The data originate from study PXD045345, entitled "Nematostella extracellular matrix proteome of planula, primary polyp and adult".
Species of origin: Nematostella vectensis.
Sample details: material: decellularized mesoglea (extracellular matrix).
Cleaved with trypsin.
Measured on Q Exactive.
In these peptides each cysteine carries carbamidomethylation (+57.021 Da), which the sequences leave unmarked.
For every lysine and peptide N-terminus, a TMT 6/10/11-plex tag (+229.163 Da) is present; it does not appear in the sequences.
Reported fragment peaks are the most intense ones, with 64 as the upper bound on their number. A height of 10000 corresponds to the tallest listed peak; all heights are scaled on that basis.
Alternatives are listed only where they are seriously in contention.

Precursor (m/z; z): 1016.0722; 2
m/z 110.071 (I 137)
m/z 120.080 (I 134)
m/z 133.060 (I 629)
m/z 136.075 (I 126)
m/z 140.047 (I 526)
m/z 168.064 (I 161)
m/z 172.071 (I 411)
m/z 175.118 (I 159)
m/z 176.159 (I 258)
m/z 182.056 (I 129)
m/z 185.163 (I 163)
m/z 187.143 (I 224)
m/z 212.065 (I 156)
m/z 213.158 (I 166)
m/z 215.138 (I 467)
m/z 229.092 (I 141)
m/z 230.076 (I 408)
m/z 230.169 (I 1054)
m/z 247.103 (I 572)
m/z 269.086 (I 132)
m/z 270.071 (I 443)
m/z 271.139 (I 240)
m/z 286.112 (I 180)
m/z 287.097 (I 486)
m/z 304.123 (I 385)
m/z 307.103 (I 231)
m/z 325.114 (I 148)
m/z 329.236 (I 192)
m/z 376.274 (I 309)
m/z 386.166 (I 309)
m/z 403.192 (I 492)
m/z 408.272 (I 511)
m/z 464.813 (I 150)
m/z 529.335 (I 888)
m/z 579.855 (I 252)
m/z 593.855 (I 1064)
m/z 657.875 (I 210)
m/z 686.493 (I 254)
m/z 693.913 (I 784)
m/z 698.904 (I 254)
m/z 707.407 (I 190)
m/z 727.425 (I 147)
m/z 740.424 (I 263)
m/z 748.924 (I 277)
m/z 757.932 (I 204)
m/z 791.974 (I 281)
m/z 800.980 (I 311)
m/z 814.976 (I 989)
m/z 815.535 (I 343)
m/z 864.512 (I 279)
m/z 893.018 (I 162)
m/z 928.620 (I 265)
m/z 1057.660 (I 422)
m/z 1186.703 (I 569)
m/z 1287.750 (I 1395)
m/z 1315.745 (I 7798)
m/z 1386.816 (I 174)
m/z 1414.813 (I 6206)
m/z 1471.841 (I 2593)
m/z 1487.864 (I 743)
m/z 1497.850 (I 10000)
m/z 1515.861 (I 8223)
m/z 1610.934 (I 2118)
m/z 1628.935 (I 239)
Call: VKELEEEVTLVGNN
Confidence in the match: very strong, 99%
Formula: C83[13C]8H153N19[15N]2O30
Matched intensity: 81%
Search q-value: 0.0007
Source protein: Tropomyosin (NEMVEDRAFT_v1g237239, Q6S5G5)
Labelled peaks: y(1) at 133.060 | internal GN at 172.071 | internal LV-CO at 185.163 | internal TL-CO at 187.143 | internal LV at 213.158 | internal TL at 215.138 | y(2)-H2O at 229.092 | y(2)-NH3 at 230.076 | whole tag at 230.169 | y(2) at 247.103 | internal VGN at 271.139 | y(3)-H2O at 286.112 | y(3)-NH3 at 287.097 | y(3) at 304.123 | b(1) at 329.236 | y(4)-NH3 at 386.166 | y(4) at 403.192 | b(2) at 686.493 | b(8)-H2O²⁺ at 698.904 | b(10)²⁺ at 814.976 | b(3) at 815.535 | b(11)²⁺ at 864.512 | b(12)²⁺ at 893.018 | b(4) at 928.620 | b(5) at 1057.660 | b(6) at 1186.703 | a(7) at 1287.750 | b(7) at 1315.745 | a(8) at 1386.816 | b(8) at 1414.813 | a(9) at 1487.864 | b(9)-H2O at 1497.850 | b(9) at 1515.861 | b(10)-H2O at 1610.934 | b(10) at 1628.935